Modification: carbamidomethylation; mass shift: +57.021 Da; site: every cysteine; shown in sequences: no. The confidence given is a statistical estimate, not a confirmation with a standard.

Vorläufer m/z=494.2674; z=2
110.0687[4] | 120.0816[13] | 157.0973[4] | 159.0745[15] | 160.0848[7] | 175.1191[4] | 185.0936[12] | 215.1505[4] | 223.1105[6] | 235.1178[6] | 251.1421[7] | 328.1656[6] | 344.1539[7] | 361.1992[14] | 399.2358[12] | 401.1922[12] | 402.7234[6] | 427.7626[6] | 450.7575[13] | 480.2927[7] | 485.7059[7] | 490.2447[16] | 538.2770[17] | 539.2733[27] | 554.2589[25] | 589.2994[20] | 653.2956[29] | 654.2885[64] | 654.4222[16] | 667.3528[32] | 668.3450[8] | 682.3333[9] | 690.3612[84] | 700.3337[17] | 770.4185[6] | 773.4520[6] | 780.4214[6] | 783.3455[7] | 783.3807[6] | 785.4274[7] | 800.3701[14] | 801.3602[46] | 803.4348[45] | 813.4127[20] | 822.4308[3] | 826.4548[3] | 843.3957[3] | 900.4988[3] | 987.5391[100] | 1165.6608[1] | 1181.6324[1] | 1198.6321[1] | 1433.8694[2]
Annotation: y1 +R (175.1191), y2 +W (361.1992), y3 +E (490.2447), y4 +V (589.2994), y5 +T (690.3612), y6 +I (803.4348), y7 +P (900.4988), y7++ (450.7575), b2 +SP (185.0936), b7 (813.4127), y6-H2O (785.4274), a2 (157.0973)
Best candidate: SPITVEWR
Reliability: 0.50
Other possibilities: SPLTVEWR (prob. 0.50)
The sequence fits with Ile and with Leu.

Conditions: Digestion enzyme: trypsin.